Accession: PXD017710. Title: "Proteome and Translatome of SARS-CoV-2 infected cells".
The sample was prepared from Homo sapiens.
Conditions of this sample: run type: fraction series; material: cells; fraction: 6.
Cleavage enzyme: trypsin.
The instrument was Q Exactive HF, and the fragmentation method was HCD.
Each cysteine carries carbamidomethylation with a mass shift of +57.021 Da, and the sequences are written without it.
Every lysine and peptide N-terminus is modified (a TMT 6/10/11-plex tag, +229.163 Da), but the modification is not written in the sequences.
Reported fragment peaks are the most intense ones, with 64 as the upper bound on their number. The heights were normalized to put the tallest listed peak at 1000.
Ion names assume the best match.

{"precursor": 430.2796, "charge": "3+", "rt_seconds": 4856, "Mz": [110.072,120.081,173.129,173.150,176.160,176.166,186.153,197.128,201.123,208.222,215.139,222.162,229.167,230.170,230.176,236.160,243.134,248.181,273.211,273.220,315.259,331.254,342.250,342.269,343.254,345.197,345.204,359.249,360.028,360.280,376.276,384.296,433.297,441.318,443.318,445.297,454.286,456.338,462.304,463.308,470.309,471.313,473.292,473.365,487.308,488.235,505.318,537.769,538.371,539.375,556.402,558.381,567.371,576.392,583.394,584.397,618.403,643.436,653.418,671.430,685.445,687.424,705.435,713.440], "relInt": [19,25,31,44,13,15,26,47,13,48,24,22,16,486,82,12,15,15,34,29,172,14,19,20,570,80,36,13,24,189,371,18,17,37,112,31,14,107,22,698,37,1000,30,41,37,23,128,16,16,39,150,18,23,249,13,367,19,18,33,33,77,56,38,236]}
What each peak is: 376.28 -> y1 +K, 463.31 -> y2 +S, 576.39 -> y3 +L, 705.44 -> y4 +E, 343.25 -> b1 +L, 471.31 -> b2 +Q, 584.40 -> b3 +L, 713.44 -> b4 +E, 359.25 -> y1-NH3, 445.30 -> y2-H2O, 558.38 -> y3-H2O, 687.42 -> y4-H2O, 454.29 -> b2-NH3, 567.37 -> b3-NH3, 315.26 -> a1, 443.32 -> a2, 556.40 -> a3, 685.45 -> a4, 173.13 -> internal LS-CO, 201.12 -> internal LS, 215.14 -> internal LE-CO, 243.13 -> internal LE, 230.17 -> intact tag
Assignment: LQLELSK
Estimated probability: 99%
Calculated monoisotopic mass: 1287.8168 Da; Backbone bonds with an ion: 6 of 6; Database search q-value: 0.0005; Residues whose order the peaks leave open: none